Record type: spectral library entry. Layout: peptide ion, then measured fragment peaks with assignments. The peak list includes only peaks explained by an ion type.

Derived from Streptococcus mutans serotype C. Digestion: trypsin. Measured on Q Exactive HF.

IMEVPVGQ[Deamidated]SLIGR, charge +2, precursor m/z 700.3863
104.053/2 <imm M>
169.133/18 <VP-CO internal>
173.128/1 <SL-CO internal>
175.119/5 <y1>
183.112/3 <SL-H2O internal>
197.129/6 <VP internal>
201.122/8 <SL internal>
217.137/32 <a2>
229.119/2 <EV internal>
245.132/26 <b2>
261.090/10 <ME internal>
360.157/4 <MEV internal>
374.174/32 <b3>
464.266/6 <y9^2>
545.340/6 <y5>
714.381/1 <y7-NH3>
731.408/11 <y7>
830.477/4 <y8>
927.525/100 <y9>
1026.592/8 <y10>
1155.634/10 <y11>
P(correct): 0.95

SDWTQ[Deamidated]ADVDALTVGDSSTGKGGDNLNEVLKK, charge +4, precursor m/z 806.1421
231.099/19 <TQ[Deamidated] internal>
242.188/11 <LK internal>
275.210/23 <y2>
286.141/8 <ADV internal>
288.135/8 <WT internal>
330.129/9 <DVD internal>
371.138/8 <b3-H2O>
388.295/11 <y3>
389.146/20 <b3>
401.168/19 <ADVD internal>
417.164/10 <TQ[Deamidated]AD internal>
472.184/16 <b4-H2O>
487.362/8 <y4>
490.197/16 <b4>
601.234/8 <b5-H2O>
736.902/6 <y14^2>
823.938/22 <y16^2>
881.447/19 <y17^2>
901.451/6 <y18-NH3^2>
904.377/6 <b8>
909.962/100 <y18^2>
957.575/7 <y8>
959.504/45 <y19^2>
1010.023/61 <y20^2>
1019.409/7 <b9>
1066.570/22 <y21^2>
1072.415/10 <b10-H2O>
1090.440/18 <b10>
1102.090/18 <y22^2>
1159.594/22 <y23^2>
1186.654/36 <y11>
1302.159/8 <y26^2>
P(correct): 0.98